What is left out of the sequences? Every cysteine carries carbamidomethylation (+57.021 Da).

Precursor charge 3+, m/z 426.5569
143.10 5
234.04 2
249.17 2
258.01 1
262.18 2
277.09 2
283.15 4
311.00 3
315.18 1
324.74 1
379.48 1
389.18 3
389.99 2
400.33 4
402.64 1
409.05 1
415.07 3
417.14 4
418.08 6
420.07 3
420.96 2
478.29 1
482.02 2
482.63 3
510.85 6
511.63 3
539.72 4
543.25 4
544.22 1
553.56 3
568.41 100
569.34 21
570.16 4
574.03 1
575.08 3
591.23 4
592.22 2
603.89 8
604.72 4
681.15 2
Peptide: AADGKPFVDVMK
Chance of being right: 0.99
Next best: n/a
Modifications: none
Elemental formula: C57H92N14O17S
Calculated monoisotopic mass: 1276.6486 Da
Matched intensity: 54%
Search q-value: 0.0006
Observed mass: 1276.649 Da
Peak annotations: y10^2+ 568.41 | y11^2+ 603.89 | y9^2+ 510.85 | b2 143.10 | y5 591.23 | y5 isotope 592.22

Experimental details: Proteins were proteolysed with trypsin. Ion dissociation was performed by CID. Fragments were measured at unit resolution, so match them within 0.5 m/z.